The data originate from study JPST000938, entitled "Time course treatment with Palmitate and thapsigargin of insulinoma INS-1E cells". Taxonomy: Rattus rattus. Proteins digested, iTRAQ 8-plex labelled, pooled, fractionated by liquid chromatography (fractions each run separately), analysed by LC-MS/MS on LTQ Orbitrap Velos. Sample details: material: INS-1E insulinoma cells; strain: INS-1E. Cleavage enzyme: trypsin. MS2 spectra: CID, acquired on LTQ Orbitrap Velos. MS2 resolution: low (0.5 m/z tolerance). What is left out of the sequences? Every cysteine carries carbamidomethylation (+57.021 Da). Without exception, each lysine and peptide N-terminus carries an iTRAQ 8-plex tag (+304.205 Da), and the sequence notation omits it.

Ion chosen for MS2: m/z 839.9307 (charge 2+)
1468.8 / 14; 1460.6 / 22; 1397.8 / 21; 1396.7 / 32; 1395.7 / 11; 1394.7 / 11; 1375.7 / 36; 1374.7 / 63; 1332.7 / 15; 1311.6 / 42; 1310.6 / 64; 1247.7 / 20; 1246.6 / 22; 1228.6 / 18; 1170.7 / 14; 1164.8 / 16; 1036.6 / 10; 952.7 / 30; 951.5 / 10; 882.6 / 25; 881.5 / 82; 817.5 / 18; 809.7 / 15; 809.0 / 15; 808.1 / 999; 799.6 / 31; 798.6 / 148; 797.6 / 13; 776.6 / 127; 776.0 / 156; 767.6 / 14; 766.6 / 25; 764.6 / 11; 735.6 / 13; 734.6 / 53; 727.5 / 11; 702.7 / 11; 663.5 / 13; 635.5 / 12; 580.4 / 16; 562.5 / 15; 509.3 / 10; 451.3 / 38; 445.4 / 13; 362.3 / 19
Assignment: GM(ox)GSLDAM(ox)EK
ID confidence: very likely
PTMs: oxidation on M2 and oxidation on M8
Molecular formula: C55[13C]14H119N17[15N]2O24S2
Calculated mass: 1677.8527 Da
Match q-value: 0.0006
From protein: Inosine-5'-monophosphate dehydrogenase 1 (Impdh1, D3ZLZ7)
Order not shown by the fragments: G1-L5
Annotated peaks:
y1	451.3
y2	580.4
y3	727.5
y4	798.6
b5	766.6
b6	881.5
b7	952.7
b9	1228.6
b5 isotope	767.6
y4 isotope	799.6
b6 isotope	882.6